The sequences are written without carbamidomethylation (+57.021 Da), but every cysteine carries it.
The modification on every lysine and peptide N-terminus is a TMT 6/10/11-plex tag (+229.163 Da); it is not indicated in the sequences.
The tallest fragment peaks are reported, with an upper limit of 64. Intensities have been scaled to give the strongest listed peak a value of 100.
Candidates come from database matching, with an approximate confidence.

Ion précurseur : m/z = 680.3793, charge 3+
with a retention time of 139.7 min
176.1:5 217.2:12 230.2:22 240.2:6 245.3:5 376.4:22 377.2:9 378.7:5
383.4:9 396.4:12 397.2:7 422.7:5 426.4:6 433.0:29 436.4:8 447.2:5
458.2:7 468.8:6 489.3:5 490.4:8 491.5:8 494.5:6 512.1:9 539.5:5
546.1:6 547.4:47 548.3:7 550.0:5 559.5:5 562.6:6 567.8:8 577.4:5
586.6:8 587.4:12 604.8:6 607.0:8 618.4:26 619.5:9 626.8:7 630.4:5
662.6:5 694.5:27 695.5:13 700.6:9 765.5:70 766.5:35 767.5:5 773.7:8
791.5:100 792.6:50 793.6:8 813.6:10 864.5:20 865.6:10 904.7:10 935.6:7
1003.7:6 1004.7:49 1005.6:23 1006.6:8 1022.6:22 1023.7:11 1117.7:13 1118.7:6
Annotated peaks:
y1: 376.4
b5 2+: 383.4
y5 2+: 396.4
b6 2+: 433.0
y2: 490.4
b8 2+: 512.1
y3: 547.4
y3 13C: 548.3
b9-H2O 2+: 559.5
b4: 618.4
b4 13C: 619.5
y4: 694.5
y4 13C: 695.5
b5: 765.5
b5 13C: 766.5
y5: 791.5
y5 13C: 792.6
b6: 864.5
b6 13C: 865.6
y6: 904.7
b7: 935.6
b8: 1022.6
b8 13C: 1023.7
Plausible peptides:
1. DASDFVASLLPFGNK, probability 99%
Modified residues: only the fixed ones; Elemental formula: C88[13C]8H149N19[15N]2O27; Calculated mass: 2038.1141 Da; Error: +1.0 ppm; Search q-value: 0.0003; From protein: Rho GTPase-activating protein 6 (ARHGAP6, O43182)

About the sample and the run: Source organism: Homo sapiens. The sample was digested using trypsin. Instrument: Orbitrap Fusion; fragmentation: HCD. Fragment tolerance: 0.5 m/z.